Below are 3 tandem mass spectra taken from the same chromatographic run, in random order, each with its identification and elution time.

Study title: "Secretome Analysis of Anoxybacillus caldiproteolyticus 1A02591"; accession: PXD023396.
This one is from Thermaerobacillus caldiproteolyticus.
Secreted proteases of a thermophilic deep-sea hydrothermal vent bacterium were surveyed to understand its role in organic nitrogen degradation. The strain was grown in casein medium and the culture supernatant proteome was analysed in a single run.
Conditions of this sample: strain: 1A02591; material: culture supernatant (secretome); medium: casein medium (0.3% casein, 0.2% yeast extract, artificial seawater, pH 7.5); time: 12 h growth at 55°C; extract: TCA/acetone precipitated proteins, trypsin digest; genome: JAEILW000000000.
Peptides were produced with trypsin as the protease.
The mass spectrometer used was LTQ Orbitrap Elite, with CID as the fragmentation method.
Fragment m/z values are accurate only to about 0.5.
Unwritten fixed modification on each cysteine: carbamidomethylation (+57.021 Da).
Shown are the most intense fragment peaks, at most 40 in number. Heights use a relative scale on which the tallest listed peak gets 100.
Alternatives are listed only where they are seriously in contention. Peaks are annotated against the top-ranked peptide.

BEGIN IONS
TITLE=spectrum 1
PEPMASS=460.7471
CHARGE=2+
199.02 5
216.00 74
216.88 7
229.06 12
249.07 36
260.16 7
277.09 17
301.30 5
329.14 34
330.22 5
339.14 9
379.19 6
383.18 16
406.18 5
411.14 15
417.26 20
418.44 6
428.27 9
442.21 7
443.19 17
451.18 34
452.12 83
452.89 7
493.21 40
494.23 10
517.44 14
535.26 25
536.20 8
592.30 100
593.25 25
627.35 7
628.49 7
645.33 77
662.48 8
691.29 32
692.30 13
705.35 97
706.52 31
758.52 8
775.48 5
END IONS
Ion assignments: 199.02 (b2-NH3), 216.00 (b2), 260.16 (y2-H2O), 301.30 (a3), 329.14 (b3), 379.19 (y3), 411.14 (b4-NH3), 428.27 (b4), 452.12 (prec-H2O++), 493.21 (y4), 494.23 (y4 isotope), 592.30 (y5), 593.25 (y5 isotope), 705.35 (y6), 706.52 (y6 isotope)
First choice: TNIVNTMK
How sure: very strong
tR = 37.7 min

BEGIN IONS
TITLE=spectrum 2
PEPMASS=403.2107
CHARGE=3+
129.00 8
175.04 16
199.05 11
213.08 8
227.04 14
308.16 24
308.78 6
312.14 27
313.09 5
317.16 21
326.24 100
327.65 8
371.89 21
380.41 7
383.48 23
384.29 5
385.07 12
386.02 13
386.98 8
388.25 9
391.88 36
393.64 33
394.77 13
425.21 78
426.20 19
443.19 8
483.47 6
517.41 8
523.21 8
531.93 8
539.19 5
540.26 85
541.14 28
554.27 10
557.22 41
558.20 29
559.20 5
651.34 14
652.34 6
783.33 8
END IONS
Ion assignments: 175.04 (y1), 312.14 (y2), 326.24 (y5++), 327.65 (b6++), 383.48 (y6++ or b7-H2O++), 391.88 (b7++), 425.21 (y3), 443.19 (b4), 483.47 (y8++), 517.41 (b9++), 539.19 (b5-H2O), 540.26 (y9++), 554.27 (y4), 557.22 (b5), 651.34 (y5), 652.34 (y5 isotope), 783.33 (b7)
First choice: KNEANPEIHR
How sure: very strong
tR = 17.3 min

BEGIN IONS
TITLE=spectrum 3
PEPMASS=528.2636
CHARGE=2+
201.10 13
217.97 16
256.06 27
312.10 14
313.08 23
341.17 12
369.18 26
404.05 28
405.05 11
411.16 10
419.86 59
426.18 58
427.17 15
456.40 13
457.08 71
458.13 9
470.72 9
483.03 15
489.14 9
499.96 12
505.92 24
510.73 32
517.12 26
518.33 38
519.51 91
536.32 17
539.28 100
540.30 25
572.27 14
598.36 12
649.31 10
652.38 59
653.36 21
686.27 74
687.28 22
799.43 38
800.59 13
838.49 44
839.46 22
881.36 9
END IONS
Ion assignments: 217.97 (b2), 312.10 (y2), 404.05 (b3), 405.05 (b3 isotope), 419.86 (y6++), 426.18 (y3), 427.17 (y3 isotope), 489.14 (a4), 499.96 (y7++), 517.12 (b4), 519.51 (prec-H2O++), 539.28 (y4), 540.30 (y4 isotope), 652.38 (y5), 653.36 (y5 isotope), 838.49 (y6), 839.46 (y6 isotope), 881.36 (b7)
First choice: GCWIINHR
How sure: very strong
tR = 46.8 min